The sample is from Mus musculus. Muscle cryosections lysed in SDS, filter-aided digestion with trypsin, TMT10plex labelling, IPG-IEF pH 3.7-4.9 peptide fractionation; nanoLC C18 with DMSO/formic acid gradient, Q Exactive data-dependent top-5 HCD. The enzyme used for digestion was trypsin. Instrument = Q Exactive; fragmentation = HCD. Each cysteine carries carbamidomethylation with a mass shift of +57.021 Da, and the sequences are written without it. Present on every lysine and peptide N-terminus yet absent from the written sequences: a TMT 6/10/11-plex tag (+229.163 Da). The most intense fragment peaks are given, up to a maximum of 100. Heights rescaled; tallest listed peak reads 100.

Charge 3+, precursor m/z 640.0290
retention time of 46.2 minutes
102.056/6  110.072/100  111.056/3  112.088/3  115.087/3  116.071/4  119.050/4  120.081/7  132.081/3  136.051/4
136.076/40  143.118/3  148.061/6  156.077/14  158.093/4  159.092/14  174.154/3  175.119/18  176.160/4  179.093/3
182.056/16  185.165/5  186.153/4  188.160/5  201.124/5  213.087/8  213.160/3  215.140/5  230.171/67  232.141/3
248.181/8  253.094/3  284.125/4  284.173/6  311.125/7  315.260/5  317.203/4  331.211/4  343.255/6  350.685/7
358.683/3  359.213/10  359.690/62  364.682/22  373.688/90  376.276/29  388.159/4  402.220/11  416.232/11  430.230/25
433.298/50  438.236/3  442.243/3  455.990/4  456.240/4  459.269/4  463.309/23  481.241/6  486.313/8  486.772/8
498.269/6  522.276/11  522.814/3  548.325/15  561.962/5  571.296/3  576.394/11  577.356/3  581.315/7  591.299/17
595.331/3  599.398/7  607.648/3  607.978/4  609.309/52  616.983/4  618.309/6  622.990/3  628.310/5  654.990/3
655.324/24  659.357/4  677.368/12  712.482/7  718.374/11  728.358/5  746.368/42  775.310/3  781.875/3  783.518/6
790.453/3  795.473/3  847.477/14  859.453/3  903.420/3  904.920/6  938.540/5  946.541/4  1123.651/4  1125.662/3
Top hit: EYSHILVGLEDGK
Estimated confidence: 99%
Modifications: only the fixed ones; Molecular formula: C81[13C]8H142N18[15N]2O26; Theoretical neutral mass: 1917.0613 Da; Error: +2.0 ppm; Matched intensity: 58%; Backbone bonds with an ion: 12 of 12; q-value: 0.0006; Source protein: Neurobeachin like 1 (Nbeal1, E9PYP2); Residues: 2632-2644; Taxon: Mus musculus; Measured neutral mass: 1917.065 Da
Assigned peaks: 102.056 immonium E, 110.072 immonium H, 136.076 immonium Y, 185.165 int LV-28, 213.160 int LV, 230.171 cleaved tag, 359.213 b1, 364.682 b4-18^2, 373.688 b4^2, 376.276 y1, 388.159 int YSH, 430.230 b5^2, 433.298 y2, 486.772 b6^2, 522.276 b2, 548.325 y3, 581.315 a3, 591.299 b3-18, 609.309 b3, 659.357 y4-18, 677.368 y4, 718.374 a4, 728.358 b4-18, 746.368 b4, 790.453 y5, 847.477 y6, 859.453 b5, 946.541 y7